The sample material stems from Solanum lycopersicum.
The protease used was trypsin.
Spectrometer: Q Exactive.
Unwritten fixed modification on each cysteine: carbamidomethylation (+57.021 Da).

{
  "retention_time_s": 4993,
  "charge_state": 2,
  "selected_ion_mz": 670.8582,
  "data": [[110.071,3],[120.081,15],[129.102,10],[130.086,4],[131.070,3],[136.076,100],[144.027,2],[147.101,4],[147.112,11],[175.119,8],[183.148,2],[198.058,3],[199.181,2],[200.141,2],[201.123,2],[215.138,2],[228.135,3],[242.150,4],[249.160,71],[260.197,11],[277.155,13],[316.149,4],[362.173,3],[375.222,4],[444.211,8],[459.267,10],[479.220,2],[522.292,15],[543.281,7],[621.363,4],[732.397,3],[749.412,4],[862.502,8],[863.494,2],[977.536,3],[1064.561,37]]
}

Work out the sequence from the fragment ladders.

Neutral precursor mass: 1339.702 Da, from m/z 670.8582 at charge 2+.

y ladder, starting at 19.018 for water plus a proton, read from the C-terminus:
y1 147.112: +128.094 = K
y2 260.197: +113.085 = L/I
y3 375.222: +115.025 = D
y4 522.292: +147.070 = F
y5 621.363: +99.071 = V
y6 749.412: +128.049 = Q
y7 862.502: +113.090 = L/I
y8 977.536: +115.034 = D
y9 1064.561: +87.025 = S
Final y -> MH+: 276.15 = a gap (could be L/I + Y, in either order)

b ions read from the N-terminal end; the starting point is a proton (1.007):
b2 277.155: +276.148 = a gap (could be L/I + Y, in either order)
b4 479.220: +202.065 = a gap (could be A + M, or D + S, in either order)

Result: {276.148}SDLQVFDLK, incomplete where a mass is shown. L stands for leucine or isoleucine, which have the same mass.

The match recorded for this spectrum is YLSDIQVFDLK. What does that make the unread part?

The gap of 276.148 is YL, calculated 276.147.
Peptide mass: 1339.702 Da (calculated).

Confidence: 0.99
Peaks accounted for: y1 (147.112) | y2 (260.197) | y3 (375.222) | y4 (522.292) | y5 (621.363) | y6 (749.412) | y7 (862.502) | y8 (977.536) | y9 (1064.561) | b2 (277.155) | b4 (479.220) | y1-H2O (129.102) | y1-NH3 (130.086) | y6-NH3 (732.397) | a2 (249.160) | QV-CO internal (200.141) | LS internal (201.123) | QV internal (228.135) | IQ internal (242.150) | LSD internal (316.149) | VFD internal (362.173) | SDIQ internal (444.211) | F immonium (120.081) | Y immonium (136.076)